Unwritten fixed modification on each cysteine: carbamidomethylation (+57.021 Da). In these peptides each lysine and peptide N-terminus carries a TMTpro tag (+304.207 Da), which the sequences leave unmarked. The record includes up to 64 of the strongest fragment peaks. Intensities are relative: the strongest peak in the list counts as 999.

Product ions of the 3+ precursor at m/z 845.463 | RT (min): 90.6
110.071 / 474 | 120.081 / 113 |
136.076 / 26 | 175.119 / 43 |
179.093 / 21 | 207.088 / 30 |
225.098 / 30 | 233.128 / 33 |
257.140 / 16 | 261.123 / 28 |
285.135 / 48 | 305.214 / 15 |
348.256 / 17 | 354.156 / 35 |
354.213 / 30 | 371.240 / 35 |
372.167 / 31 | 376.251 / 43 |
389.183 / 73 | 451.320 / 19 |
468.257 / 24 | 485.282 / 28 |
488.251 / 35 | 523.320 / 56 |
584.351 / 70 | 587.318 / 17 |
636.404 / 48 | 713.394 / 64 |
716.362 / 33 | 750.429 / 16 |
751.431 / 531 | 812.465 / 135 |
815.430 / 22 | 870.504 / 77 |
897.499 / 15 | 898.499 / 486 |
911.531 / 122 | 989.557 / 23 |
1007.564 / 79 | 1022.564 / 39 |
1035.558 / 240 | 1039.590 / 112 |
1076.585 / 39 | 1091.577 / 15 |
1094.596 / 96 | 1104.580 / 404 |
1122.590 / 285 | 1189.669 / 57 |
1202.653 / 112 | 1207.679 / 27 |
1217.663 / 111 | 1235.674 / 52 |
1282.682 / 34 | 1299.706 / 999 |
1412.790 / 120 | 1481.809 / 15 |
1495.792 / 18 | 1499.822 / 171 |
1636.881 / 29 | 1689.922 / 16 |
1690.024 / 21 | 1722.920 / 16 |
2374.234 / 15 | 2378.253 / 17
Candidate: AFLDFHSLPYQVVEVNPVR (confident, 99%)
Mods: only the fixed ones
Elemental formula: C113[13C]7H181N27[15N]2O31
Calculated mass: 2533.3654 Da
Share of listed intensity explained: 95%
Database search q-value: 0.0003
Taxon: Rattus norvegicus
Order taken from the database: P17-V18
Fragment matches: 110.071 = imm H | 120.081 = imm F | 136.076 = imm Y | 175.119 = y1 | 207.088 = internal-HS-18 | 225.098 = internal-HS | 233.128 = internal-PY-28 | 257.140 = internal-FH-28 | 261.123 = internal-PY | 285.135 = internal-FH | 305.214 = intact tag | 348.256 = a1 | 354.156 = internal-FHS-18 | 354.213 = y3-17 | 371.240 = y3 | 372.167 = internal-FHS | 376.251 = b1 | 389.183 = internal-PYQ | 468.257 = y4-17 | 485.282 = y4 | 488.251 = internal-PYQV | 523.320 = b2 | 584.351 = y5 | 587.318 = internal-PYQVV | 636.404 = b3 | 713.394 = y6 | 716.362 = internal-PYQVVE | 751.431 = b4 | 812.465 = y7 | 870.504 = a5 | 898.499 = b5 | 911.531 = y8 | 1007.564 = a6 | 1022.564 = y9-17 | 1035.558 = b6 | 1039.590 = y9 | 1094.596 = a7 | 1104.580 = b7-18 | 1122.590 = b7 | 1202.653 = y10 | 1207.679 = a8 | 1217.663 = b8-18 | 1235.674 = b8 | 1282.682 = y11-17 | 1299.706 = y11 | 1412.790 = y12 | 1481.809 = y13-18 | 1495.792 = b10 | 1499.822 = y13 | 1636.881 = y14 | 1722.920 = b12

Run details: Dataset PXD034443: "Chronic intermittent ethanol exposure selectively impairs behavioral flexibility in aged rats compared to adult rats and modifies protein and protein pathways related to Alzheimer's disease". Taxon: Rattus norvegicus. Recorded for this sample: material: hippocampus; time: aged (70 weeks old at start); tmt mix: ethanol gavage and water gavage rats; fraction: 13. The digest was prepared with trypsin. Recorded on Q Exactive HF.